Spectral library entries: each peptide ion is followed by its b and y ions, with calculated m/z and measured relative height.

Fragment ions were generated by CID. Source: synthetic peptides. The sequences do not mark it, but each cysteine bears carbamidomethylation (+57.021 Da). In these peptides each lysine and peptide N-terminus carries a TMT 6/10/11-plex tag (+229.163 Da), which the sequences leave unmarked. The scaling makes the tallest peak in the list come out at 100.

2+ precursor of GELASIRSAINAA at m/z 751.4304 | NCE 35
    275.135;2% [y_3]
    287.192;5% [b_1]
    388.219;14% [y_4]
    416.234;33% [b_2]
    451.756;1% [y_9^2+]
    478.790;15% [b_7^2+]
    487.275;3% [y_10^2+]
    522.306;6% [b_8^2+]
    529.318;21% [b_3]
    543.817;11% [y_11^2+]
    546.288;3% [y_6]
    557.825;16% [b_9^2+]
    600.355;43% [b_4]
    608.338;1% [y_12^2+]
    614.367;21% [b_10^2+]
    671.388;100% [b_11^2+]
    687.387;28% [b_5]
    702.389;13% [y_7]
    706.907;86% [b_12^2+]
    800.472;23% [b_6]
    815.473;8% [y_8]
    902.505;25% [y_9]
    956.573;6% [b_7]
    973.543;38% [y_10]
    1043.605;1% [b_8]
    1086.627;45% [y_11]
    1114.642;4% [b_9]
    1215.669;8% [y_12]
    1227.726;8% [b_10]
    1341.769;5% [b_11]

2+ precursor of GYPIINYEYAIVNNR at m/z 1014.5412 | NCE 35
    287.192;5% [b_1]
    403.205;3% [y_3]
    450.255;48% [b_2]
    502.273;8% [y_4]
    547.308;8% [b_3]
    615.357;5% [y_5]
    660.392;37% [b_4]
    686.394;10% [y_6]
    773.476;23% [b_5]
    849.458;34% [y_7]
    871.449;3% [y_14^2+]
    887.519;24% [b_6]
    978.500;16% [y_8]
    1050.582;10% [b_7]
    1141.564;22% [y_9]
    1179.625;28% [b_8]
    1255.607;47% [y_10]
    1342.688;10% [b_9]
    1368.691;32% [y_11]
    1413.725;16% [b_10]
    1481.775;7% [y_12]
    1526.809;13% [b_11]
    1578.828;100% [y_13]
    1625.878;7% [b_12]
    1739.921;2% [b_13]
    1741.891;6% [y_14]
    1853.964;5% [b_14]

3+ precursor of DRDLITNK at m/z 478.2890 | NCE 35
    188.642;3% [y_1^2+]
    251.153;11% [b_2^2+]
    296.187;4% [y_3^2+]
    308.666;96% [b_3^2+]
    345.197;15% [b_1]
    352.729;1% [y_4^2+]
    365.208;21% [b_4^2+]
    376.276;43% [y_1]
    421.750;29% [b_5^2+]
    466.784;21% [y_6^2+]
    472.274;100% [b_6^2+]
    490.319;47% [y_2]
    501.298;3% [b_2]
    529.296;38% [b_7^2+]
    544.835;26% [y_7^2+]
    591.366;88% [y_3]
    616.325;12% [b_3]
    704.450;12% [y_4]
    729.409;4% [b_4]
    817.534;25% [y_5]
    842.493;8% [b_5]
    932.561;4% [y_6]
    943.541;2% [b_6]
    1057.584;1% [b_7]

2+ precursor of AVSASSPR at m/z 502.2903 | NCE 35
    175.119;19% [y_1]
    272.172;12% [y_2]
    301.207;29% [b_1]
    302.656;4% [y_6^2+]
    352.190;2% [y_7^2+]
    359.204;7% [y_3]
    400.276;26% [b_2]
    446.236;12% [y_4]
    487.308;100% [b_3]
    517.273;8% [y_5]
    558.345;25% [b_4]
    604.305;39% [y_6]
    645.377;37% [b_5]
    703.373;53% [y_7]
    732.409;71% [b_6]
    829.462;9% [b_7]

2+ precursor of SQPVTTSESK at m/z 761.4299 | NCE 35
    317.202;10% [b_1]
    376.276;11% [y_1]
    441.243;2% [y_6^2+]
    445.261;40% [b_2]
    463.308;33% [y_2]
    542.314;7% [b_3]
    592.350;13% [y_3]
    603.332;3% [y_9^2+]
    641.382;28% [b_4]
    679.382;19% [y_4]
    742.430;24% [b_5]
    780.430;16% [y_5]
    843.477;8% [b_6]
    881.478;30% [y_6]
    930.509;2% [b_7]
    980.546;2% [y_7]
    1059.552;23% [b_8]
    1077.599;100% [y_8]
    1146.584;7% [b_9]
    1205.657;8% [y_9]

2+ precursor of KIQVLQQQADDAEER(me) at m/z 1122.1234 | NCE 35
    318.177;11% [y_2]
    447.220;3% [y_3]
    518.257;80% [y_4]
    587.428;80% [b_1]
    602.265;2% [y_10^2+]
    633.284;85% [y_5]
    648.924;8% [b_7^2+]
    658.807;1% [y_11^2+]
    700.512;36% [b_2]
    712.953;15% [b_8^2+]
    748.311;20% [y_6]
    805.985;26% [b_10^2+]
    819.348;14% [y_7]
    828.571;60% [b_3]
    863.499;47% [b_11^2+]
    899.017;7% [b_12^2+]
    927.639;62% [b_4]
    947.406;12% [y_8]
    963.538;23% [b_13^2+]
    1028.060;33% [b_14^2+]
    1040.723;62% [b_5]
    1075.465;19% [y_9]
    1168.782;41% [b_6]
    1203.524;19% [y_10]
    1296.840;29% [b_7]
    1316.608;52% [y_11]
    1415.676;22% [y_12]
    1424.899;25% [b_8]
    1495.936;14% [b_9]
    1543.735;26% [y_13]
    1610.963;100% [b_10]
    1656.819;39% [y_14]
    1725.990;87% [b_11]
    1797.027;5% [b_12]
    1926.070;20% [b_13]